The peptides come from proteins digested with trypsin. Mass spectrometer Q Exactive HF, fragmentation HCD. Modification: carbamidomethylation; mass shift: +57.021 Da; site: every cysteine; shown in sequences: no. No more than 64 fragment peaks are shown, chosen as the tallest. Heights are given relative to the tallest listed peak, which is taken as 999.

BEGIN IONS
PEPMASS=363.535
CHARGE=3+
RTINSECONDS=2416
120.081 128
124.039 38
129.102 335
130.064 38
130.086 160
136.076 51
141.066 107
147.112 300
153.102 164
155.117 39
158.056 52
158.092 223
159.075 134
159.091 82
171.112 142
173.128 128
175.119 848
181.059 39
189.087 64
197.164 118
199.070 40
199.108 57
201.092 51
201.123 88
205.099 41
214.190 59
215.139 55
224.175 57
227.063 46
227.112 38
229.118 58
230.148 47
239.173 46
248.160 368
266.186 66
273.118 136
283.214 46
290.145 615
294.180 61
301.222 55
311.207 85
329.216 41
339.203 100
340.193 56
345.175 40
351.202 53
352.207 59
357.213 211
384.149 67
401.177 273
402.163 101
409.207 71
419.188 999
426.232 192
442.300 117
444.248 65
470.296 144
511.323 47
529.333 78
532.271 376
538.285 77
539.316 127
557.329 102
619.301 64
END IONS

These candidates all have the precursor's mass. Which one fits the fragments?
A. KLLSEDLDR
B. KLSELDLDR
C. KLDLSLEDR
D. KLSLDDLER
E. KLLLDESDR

(C)
Matched b and y ions by option: 3 for A, 3 for B, 8 for C, 5 for D and 2 for E.

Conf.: almost certain
Annotation: y3 = 419.188; y1 = 175.119; y2 = 290.145; y4 = 532.271; y3-H2O = 401.177; y1-NH3 = 158.092; b3 = 357.213; b4 = 470.296; y2-NH3 = 273.118; int. LS-CO = 173.128; b5-H2O = 539.316; a4 = 442.300; b5 = 557.329; y3-NH3 = 402.163; b3-H2O = 339.203; int. LS = 201.123; a5 = 529.333; y5 = 619.301; a2 = 214.190; int. LD = 229.118; b2-H2O = 224.175; y3-H2O²⁺ = 201.092; a3 = 329.216